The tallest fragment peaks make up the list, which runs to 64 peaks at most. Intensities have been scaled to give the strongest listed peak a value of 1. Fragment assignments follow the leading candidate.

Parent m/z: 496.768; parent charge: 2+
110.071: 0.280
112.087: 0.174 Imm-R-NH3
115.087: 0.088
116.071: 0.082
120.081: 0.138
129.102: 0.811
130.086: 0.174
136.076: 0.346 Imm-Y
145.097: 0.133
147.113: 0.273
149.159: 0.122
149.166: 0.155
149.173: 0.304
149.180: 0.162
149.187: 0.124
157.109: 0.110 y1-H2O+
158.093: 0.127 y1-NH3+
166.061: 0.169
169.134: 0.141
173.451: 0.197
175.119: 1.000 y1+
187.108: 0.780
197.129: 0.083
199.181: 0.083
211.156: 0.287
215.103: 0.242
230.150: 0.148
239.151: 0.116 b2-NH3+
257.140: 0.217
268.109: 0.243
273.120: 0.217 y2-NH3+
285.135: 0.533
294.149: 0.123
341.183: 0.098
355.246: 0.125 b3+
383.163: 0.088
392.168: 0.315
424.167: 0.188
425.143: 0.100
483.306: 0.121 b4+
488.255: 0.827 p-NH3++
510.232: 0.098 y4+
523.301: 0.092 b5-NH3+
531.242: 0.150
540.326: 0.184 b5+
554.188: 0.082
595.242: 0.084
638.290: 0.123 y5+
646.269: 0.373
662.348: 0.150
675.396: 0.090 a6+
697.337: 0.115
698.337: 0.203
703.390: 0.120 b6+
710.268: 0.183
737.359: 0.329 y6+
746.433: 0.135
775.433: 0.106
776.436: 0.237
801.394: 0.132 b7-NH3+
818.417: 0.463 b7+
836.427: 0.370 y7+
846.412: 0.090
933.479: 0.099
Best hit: RVVQGYDR (confidence 0.99)
Explained intensity: 37%
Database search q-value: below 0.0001
Source protein: DNA repair protein RadA (radA, D5RC68)
Location: 317-324
Protein's organism: Fusobacterium nucleatum
Order taken from the database: none

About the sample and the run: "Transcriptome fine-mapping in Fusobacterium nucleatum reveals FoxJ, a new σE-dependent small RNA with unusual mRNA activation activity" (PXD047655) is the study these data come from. The biological material was derived from Fusobacterium nucleatum subsp. nucleatum ATCC 23726. Sample details: strain: ATCC 23726; material: cells; genome: NZ_CP028109.1. Protein digestion was performed with trypsin. Precursors were fragmented using HCD; instrument: Orbitrap Fusion.